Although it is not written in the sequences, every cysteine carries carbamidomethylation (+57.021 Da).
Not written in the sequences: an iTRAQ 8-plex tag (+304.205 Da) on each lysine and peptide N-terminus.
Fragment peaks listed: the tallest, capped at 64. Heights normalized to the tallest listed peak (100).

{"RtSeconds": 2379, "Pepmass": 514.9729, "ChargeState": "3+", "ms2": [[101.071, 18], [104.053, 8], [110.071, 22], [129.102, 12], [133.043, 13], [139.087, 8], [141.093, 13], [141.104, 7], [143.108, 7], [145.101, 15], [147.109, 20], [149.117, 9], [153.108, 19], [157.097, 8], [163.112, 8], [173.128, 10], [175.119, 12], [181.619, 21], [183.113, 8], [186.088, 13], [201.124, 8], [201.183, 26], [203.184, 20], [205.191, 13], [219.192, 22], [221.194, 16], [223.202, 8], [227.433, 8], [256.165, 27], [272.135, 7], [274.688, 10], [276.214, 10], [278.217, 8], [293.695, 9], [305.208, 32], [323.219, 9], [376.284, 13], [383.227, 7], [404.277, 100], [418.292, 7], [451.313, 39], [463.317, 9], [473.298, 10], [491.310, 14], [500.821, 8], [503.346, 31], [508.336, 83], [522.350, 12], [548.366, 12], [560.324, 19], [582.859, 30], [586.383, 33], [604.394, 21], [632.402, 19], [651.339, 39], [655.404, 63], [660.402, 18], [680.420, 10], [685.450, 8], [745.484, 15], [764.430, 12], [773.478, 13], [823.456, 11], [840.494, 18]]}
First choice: VSCIVSAAK, near certain, 99%
Modified residues: only the fixed ones
Calculated monoisotopic mass: 1541.9061 Da
Error: -6.0 ppm
Matched intensity: 26%
Bond coverage: 7 of 8
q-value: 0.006
Measured neutral mass: 1541.897 Da
Labelled peaks: [(451.313, "y1"), (522.350, "y2"), (680.420, "y4"), (404.277, "b1"), (491.310, "b2"), (651.339, "b3"), (764.430, "b4"), (473.298, "b2-H2O"), (376.284, "a1"), (463.317, "a2"), (133.043, "imm. C(cam)"), (305.208, "whole tag")]

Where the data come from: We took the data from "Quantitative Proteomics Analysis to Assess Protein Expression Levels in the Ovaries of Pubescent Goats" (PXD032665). Species sampled: Capra hircus. Proteins were digested with trypsin. Measurements were performed with Q Exactive HF as the instrument.